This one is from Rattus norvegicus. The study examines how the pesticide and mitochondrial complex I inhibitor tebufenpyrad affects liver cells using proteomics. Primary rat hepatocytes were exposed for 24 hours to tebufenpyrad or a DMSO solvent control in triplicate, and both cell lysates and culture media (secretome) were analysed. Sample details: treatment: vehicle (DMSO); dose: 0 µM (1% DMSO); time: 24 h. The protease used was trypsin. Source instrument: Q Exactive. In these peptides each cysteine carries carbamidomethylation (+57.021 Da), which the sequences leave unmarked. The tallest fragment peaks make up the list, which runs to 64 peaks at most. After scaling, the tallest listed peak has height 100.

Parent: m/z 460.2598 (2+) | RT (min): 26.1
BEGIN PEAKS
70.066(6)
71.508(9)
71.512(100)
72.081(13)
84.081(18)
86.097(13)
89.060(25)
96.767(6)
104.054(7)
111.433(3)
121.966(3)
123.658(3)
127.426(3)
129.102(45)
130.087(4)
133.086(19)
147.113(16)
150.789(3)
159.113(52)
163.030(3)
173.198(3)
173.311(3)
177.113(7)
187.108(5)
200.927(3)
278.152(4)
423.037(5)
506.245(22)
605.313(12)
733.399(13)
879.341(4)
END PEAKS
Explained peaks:
70.066 → immonium P
72.081 → immonium V
84.081 → immonium K-NH3
104.054 → immonium M
129.102 → y1-H2O
130.087 → y1-NH3
147.113 → y1
159.113 → a2
187.108 → b2
278.152 → y2
506.245 → y4
605.313 → y5
733.399 → y6
Likeliest peptide: SVKVPMMK (0.99)
Formula: C40H74N10O10S2; Mass error: +2.1 ppm; Intensity explained: 50%; Bonds covered: 5 of 7; Neutral mass: 918.505 Da; Order taken from the database: S1-V2, P5-M6